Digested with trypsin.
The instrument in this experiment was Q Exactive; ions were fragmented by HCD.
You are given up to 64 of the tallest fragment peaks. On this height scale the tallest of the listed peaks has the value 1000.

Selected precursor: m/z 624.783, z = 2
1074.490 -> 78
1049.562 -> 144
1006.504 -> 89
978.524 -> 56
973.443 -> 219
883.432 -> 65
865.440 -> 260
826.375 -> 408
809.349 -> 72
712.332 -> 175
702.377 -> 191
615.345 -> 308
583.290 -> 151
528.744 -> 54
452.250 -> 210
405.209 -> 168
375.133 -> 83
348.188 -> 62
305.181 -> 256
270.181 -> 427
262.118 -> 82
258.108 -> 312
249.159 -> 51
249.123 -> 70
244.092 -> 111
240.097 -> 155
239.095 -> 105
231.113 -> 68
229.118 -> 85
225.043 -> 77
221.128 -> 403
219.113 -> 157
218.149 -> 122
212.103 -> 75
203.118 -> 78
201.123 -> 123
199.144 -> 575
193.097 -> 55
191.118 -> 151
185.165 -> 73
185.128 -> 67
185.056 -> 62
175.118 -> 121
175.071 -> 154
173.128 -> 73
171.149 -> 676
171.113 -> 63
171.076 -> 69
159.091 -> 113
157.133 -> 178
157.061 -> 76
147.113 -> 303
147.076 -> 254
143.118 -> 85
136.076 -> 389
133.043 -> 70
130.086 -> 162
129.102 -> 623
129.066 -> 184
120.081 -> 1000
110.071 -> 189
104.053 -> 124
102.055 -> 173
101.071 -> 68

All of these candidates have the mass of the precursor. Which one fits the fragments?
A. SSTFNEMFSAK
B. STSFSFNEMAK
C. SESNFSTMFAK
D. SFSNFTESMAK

The answer is A. For the b and y ions, the match counts are 10 for A, 4 for B, 2 for C and 2 for D.

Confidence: near certain
Peak assignments: 147.113 is y1, 218.149 is y2, 305.181 is y3, 452.250 is y4, 583.290 is y5, 712.332 is y6, 826.375 is y7, 973.443 is y8, 1074.490 is y9, 175.071 is b2, 129.102 is y1-H2O, 130.086 is y1-NH3, 201.123 is y2-NH3, 809.349 is y7-NH3, 528.744 is y9-H2O++, 157.061 is b2-H2O, 258.108 is b3-H2O, 147.076 is a2, 375.133 is NEM internal, 102.055 is imm E, 104.053 is imm M, 120.081 is imm F